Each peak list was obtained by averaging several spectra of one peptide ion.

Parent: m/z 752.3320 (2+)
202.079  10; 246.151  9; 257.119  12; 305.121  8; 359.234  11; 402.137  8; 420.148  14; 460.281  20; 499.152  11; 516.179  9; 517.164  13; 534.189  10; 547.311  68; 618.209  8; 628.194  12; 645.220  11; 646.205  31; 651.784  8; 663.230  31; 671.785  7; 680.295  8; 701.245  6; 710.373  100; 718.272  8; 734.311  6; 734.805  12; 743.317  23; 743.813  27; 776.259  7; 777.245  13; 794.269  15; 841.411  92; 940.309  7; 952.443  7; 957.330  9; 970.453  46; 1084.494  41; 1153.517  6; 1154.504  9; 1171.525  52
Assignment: SGGMSNEMYSTIAR, 99%
Monoisotopic mass: 1502.6494 Da
Intensity explained: 90%
What each peak is:
202.079  b3
246.151  y2
359.234  y3
402.137  b5-H2O
420.148  b5
460.281  y4
516.179  b6-H2O
517.164  b6-NH3
534.189  b6
547.311  y5
645.220  b7-H2O
646.205  b7-NH3
651.784  y11 2+
663.230  b7
671.785  y12-NH3 2+
680.295  y12 2+
710.373  y6
743.317  precursor-H2O 2+
743.813  precursor-NH3 2+
776.259  b8-H2O
777.245  b8-NH3
794.269  b8
841.411  y7
940.309  b9-NH3
952.443  y8-H2O
957.330  b9
970.453  y8
1084.494  y9
1153.517  y10-H2O
1154.504  y10-NH3
1171.525  y10

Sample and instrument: Origin (species): Zea mays. The data were collected using CID fragmentation.